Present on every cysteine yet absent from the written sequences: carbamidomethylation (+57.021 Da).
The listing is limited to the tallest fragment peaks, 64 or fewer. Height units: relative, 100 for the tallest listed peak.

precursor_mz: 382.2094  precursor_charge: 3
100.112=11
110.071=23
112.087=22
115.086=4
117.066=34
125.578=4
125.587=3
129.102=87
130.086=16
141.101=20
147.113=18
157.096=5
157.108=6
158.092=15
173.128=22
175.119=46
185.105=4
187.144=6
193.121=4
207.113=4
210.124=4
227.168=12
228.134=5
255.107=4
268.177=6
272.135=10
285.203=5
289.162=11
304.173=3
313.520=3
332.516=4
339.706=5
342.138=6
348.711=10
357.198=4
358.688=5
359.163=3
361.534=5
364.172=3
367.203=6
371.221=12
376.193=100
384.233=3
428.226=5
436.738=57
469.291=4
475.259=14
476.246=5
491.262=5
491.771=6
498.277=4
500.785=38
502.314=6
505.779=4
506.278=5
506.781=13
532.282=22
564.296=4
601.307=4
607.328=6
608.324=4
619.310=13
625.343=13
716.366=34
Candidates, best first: {"GSKRPSGVSNR": "99%"}
Error: -3.9 ppm
Intensity explained: 64%
Backbone bonds with an ion: 9 of 10
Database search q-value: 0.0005
Organism: Homo sapiens
Termini: one end was not made by the enzyme
Order not fixed by the main ion series: G1-S2
Peak identities:
376.193	y(3)
129.102	int. GV-CO
436.738	y(8)^2+
175.119	y(1)
500.785	y(9)^2+
716.366	y(7)
117.066	a(2)
532.282	y(5)
112.087	R-NH3 immonium
158.092	y(1)-NH3
475.259	y(4)
619.310	y(6)
289.162	y(2)
272.135	y(2)-NH3
157.108	y(1)-H2O
428.226	y(8)-NH3^2+
358.688	y(7)^2+
285.203	int. KR
157.096	int. GV
469.291	int. SKRP
601.307	y(6)-H2O
359.163	y(3)-NH3

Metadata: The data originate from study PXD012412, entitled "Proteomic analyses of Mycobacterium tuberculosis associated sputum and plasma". Species in the dataset: Mycobacterium tuberculosis and Homo sapiens. The proteins had been digested by trypsin. The measurements used Q Exactive as the mass spectrometer and HCD for fragmentation.